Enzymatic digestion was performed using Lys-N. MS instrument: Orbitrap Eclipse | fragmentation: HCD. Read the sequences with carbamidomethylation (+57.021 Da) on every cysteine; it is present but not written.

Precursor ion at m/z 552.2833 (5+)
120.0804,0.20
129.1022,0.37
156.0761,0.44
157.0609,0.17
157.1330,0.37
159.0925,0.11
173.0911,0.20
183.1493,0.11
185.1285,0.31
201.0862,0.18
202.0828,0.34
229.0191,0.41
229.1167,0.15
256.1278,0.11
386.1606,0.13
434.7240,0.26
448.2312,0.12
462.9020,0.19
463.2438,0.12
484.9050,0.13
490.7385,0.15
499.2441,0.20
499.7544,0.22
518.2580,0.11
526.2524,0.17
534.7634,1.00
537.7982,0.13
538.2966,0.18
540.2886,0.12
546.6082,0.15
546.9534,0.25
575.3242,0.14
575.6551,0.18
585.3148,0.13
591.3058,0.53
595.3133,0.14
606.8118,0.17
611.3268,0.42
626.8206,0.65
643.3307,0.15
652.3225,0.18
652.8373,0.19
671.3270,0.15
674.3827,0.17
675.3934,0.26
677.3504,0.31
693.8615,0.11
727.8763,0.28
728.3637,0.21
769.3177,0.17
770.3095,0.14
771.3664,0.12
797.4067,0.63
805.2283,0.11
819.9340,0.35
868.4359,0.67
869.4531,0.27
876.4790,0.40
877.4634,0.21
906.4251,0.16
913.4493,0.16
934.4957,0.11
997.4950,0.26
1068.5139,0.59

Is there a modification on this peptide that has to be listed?
Yes, it has oxidation on M8.

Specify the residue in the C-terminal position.
Histidine, symbol H.

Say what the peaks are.
  156.08 y1
  157.13 internal AI-CO
  159.09 imm W
  173.09 internal TA
  185.13 internal AI
  201.09 internal AE
  202.08 internal SN
  229.12 internal LD
  434.72 y7²⁺
  490.74 y8-NH3²⁺
  499.24 y8²⁺
  526.25 y9-NH3²⁺
  534.76 y9²⁺
  540.29 y4
  591.31 y10²⁺
  595.31 b10²⁺
  611.33 y5
  626.82 y11²⁺
  643.33 b11-H2O²⁺
  652.32 b11²⁺
  677.35 y12²⁺
  693.86 b12-H2O²⁺
  727.88 y13²⁺
  797.41 y6
  868.44 y7
  997.50 y8
  1068.51 y9

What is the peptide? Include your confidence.
KVQRAVCM[Oxidation]LSNTTAIAEAWARLDH (firm)

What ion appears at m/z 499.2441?
m/z 499.2441 represents y8²⁺, namely the last 8 residues (EAWARLDH), charge 2+.

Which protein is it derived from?
Tubulin alpha-1A chain (TUBA1A, Q71U36), residues 370 to 393; it is shared, with other genes numbering 4.

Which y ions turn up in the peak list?
y1, y4, y5, y6, y7, y8, y9, y10, y11, y12 and y13.